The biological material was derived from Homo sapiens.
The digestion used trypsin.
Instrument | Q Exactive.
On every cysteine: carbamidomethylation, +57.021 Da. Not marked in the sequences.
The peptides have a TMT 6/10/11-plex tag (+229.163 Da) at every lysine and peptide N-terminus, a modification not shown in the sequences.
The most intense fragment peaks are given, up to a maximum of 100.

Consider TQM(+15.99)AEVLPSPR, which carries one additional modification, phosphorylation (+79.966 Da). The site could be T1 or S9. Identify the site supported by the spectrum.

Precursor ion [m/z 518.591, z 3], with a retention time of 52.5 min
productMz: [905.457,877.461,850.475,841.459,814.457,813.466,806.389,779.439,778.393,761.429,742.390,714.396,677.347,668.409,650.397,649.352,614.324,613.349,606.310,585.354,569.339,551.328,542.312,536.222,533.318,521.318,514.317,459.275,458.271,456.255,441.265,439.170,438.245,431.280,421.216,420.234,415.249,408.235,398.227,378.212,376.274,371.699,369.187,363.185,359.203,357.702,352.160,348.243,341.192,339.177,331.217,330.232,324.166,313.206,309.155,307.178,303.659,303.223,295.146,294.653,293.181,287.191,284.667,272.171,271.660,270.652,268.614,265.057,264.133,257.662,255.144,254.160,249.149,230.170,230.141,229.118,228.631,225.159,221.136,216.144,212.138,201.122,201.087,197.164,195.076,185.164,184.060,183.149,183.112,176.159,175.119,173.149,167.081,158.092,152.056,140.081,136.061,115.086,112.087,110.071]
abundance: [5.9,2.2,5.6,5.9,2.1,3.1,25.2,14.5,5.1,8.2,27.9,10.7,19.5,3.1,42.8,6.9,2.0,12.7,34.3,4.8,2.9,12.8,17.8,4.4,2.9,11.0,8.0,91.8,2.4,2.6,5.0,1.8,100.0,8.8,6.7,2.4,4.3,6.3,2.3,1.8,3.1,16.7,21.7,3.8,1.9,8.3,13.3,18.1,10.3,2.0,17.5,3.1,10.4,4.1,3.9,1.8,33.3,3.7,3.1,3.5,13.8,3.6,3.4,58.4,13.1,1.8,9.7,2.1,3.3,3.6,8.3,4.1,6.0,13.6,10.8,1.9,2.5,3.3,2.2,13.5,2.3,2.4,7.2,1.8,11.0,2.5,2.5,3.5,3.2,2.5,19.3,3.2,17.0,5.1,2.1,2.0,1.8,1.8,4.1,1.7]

The answer is S9, corresponding to TQM(+15.99)AEVLPS(+79.97)PR. Judged by b2 at 459.275, b3 at 606.310 and b5 at 806.389, the fit is to S9 and not to T1.

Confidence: 0.99
Assigned peaks: Imm-R-NH3 at 112.087 | y1-NH3 at 158.092 | y1 at 175.119 | internal AE at 201.087 | internal EV-CO at 201.122 | internal EV at 229.118 | whole tag at 230.170 | y2-H2O at 254.160 | y2-NH3 at 255.144 | internal PS(+79.97) at 265.057 | y4(2+) at 268.614 | y2 at 272.171 | a1 at 303.223 | b1 at 331.217 | y3-H3PO4 at 341.192 | a2 at 431.280 | y4-H3PO4 at 438.245 | y3 at 439.170 | b2-H2O at 441.265 | b2 at 459.275 | y4 at 536.222 | b3-CH4SO at 542.312 | y5-H3PO4 at 551.328 | b3 at 606.310 | b4-CH4SO at 613.349 | a4 at 649.352 | y6-H3PO4 at 650.397 | b4 at 677.347 | b5-CH4SO at 742.390 | a5 at 778.393 | y7-H3PO4 at 779.439 | b5 at 806.389 | b6-CH4SO at 841.459 | y8-H3PO4 at 850.475 | a6 at 877.461 | b6 at 905.457